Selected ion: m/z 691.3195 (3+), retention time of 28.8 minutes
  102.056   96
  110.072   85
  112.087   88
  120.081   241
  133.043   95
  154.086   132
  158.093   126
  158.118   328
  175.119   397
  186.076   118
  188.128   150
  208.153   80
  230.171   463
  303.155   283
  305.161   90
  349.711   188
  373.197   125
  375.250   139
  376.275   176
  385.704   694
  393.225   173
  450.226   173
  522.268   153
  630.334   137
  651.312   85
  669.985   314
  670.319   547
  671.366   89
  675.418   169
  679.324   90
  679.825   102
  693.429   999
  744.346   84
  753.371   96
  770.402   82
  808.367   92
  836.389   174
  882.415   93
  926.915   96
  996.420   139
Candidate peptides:
  [TMT6plex]-M[Oxidation]REGDELC[Carbamidomethyl]GQEEAFR [90%]
Modifications: a TMT 6/10/11-plex tag on the N-terminus, oxidation on M1 and carbamidomethylation on C8 | Monoisotopic mass: 2070.9302 Da | Matched intensity: 41% | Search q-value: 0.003 | Protein match: Nitric oxide synthase 1 (Nos1, Q9Z0J4) | Residues: 914-928 | Protein's organism: Mus musculus | Precursor neutral mass: 2070.937 Da | Residues the ladder does not order: M1-L7, G9-Q10, A13-F14
Assigned peaks: imm(E) = 102.06, imm(R-NH3) = 112.09, imm(F) = 120.08, imm(C(cam)) = 133.04, y1-NH3 = 158.09, y1 = 175.12, intact tag = 230.17, y2-NH3 = 305.16, y3 = 393.23, y4 = 522.27, y5 = 651.31, prec-CH4SO³⁺ = 669.99, prec-CH4SO³⁺ iso1 = 670.32, b5-CH4SO = 770.40, y7 = 836.39, y8 = 996.42

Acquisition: Sample organism: Mus musculus. Experimental condition: strain: C57BL/6 background; material: tibialis anterior muscle; health: mixed: healthy and Duchenne muscular dystrophy models; time: 16 weeks of age; multiplexed genotypes: wild type, mdx, mdx52 (3 mice each); fraction: IEF fraction 31. Proteins were cut into peptides with trypsin. Run on Q Exactive, fragmented with HCD.